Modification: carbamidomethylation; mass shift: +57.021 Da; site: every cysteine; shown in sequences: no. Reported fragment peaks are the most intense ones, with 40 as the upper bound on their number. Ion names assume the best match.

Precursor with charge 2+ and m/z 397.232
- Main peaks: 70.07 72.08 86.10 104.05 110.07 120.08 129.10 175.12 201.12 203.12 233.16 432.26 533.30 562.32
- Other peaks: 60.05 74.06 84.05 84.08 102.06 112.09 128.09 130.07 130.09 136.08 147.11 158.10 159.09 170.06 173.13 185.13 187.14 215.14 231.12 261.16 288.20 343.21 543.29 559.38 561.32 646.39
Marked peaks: 60.05 [S immonium]; 74.06 [T immonium]; 86.10 [L/I immonium]; 112.09 [R-NH3 immonium]; 120.08 [F immonium]; 173.13 [internal-SL-CO]; 175.12 [y1+]; 187.14 [internal-LT-CO]; 201.12 [internal-SL]; 215.14 [internal-LT]; 233.16 [a2+]; 261.16 [b2+]; 288.20 [y2+]; 432.26 [y4+]; 533.30 [y5+]; 646.39 [y6+]
Peptide: FLTGSLR, probability 0.99
Modifications: none | Chemical formula: C36H60N10O10 | Explained intensity: 59% | Bond coverage: 5 of 6 | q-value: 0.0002 | From protein: Thiamine pyrimidine synthase (FRAAL1422, Q0RQU3) | Position in protein: 245-251 | Measured neutral mass: 792.449 Da

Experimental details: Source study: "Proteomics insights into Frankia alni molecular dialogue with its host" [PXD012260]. The sample was taken from Frankia alni ACN14a. Experimental condition: strain: ACN14a. The digest was prepared with trypsin. Analysis was carried out on Q Exactive.